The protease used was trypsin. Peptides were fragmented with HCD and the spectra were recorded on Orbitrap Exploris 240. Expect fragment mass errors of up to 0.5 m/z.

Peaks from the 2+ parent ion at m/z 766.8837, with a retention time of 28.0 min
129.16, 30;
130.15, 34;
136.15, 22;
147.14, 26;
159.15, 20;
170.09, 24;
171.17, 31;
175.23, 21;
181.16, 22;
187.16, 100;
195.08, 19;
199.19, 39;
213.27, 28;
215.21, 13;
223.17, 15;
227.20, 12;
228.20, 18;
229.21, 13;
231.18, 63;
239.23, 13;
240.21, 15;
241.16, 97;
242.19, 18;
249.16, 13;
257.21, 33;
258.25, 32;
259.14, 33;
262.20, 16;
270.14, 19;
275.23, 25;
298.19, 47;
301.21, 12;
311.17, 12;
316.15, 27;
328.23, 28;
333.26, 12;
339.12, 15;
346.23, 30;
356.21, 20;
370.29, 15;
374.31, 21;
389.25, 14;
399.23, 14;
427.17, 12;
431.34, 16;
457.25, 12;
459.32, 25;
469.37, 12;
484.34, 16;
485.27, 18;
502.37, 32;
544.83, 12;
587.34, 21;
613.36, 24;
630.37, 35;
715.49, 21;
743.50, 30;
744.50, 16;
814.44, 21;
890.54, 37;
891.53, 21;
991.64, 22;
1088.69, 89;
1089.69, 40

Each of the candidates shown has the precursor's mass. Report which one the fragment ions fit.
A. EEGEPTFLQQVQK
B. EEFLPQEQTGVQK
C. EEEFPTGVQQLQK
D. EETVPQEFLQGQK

A
The counts of b and y ions that match are 12 for A, 7 for B, 4 for C and 5 for D.

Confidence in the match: secure, 99%
Peaks accounted for:
129.16,y1-H2O
130.15,y1-NH3
147.14,y1
231.18,a2
241.16,b2-H2O
257.21,y2-H2O
259.14,b2
275.23,y2
298.19,b3-H2O
316.15,b3
356.21,y3-H2O
374.31,y3
427.17,b4-H2O
484.34,y4-H2O
502.37,y4
544.83,y9²⁺
613.36,y5-NH3
630.37,y5
743.50,y6
744.50,y6 isotope
890.54,y7
891.53,y7 isotope
991.64,y8
1088.69,y9
1089.69,y9 isotope